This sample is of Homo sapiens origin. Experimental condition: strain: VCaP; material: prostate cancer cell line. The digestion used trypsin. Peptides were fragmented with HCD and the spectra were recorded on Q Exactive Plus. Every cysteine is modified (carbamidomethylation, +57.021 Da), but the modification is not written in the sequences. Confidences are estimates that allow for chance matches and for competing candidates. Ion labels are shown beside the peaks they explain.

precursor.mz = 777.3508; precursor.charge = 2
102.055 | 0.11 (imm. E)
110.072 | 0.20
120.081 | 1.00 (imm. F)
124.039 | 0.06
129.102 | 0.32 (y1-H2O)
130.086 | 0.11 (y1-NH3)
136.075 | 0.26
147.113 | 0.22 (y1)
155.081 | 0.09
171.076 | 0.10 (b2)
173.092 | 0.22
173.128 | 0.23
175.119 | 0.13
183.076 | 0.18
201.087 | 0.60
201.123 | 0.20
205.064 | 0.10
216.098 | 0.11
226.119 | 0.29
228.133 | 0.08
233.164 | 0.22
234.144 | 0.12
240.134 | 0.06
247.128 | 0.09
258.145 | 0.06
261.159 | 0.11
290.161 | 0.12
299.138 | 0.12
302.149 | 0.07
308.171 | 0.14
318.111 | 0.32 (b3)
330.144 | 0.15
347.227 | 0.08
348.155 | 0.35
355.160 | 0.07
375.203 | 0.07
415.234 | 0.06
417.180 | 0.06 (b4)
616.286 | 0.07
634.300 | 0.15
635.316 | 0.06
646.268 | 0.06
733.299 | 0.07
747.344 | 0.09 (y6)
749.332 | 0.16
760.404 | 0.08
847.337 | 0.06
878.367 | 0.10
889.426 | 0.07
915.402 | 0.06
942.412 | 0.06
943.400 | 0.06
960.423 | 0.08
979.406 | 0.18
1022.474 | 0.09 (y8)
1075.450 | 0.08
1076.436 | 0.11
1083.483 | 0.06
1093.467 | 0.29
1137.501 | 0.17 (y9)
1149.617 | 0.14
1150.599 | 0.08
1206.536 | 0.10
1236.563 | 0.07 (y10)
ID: [Acetyl]-AGM[Oxidation]VDFQDEEQVK
How sure: good, 90%
Elemental formula: C65H100N16O26S; Calculated monoisotopic mass: 1552.6715 Da; Error: +10.0 ppm; Explained intensity: 28%; Cleavages seen: 6 of 12; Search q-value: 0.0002; Protein match: Cytochrome c oxidase assembly factor 7 (COA7, Q96BR5); Residues: 2-14; Organism: Homo sapiens; Measured neutral mass: 1552.687 Da; Residues the ladder does not order: A1-G2, F6-Q7, D8-V12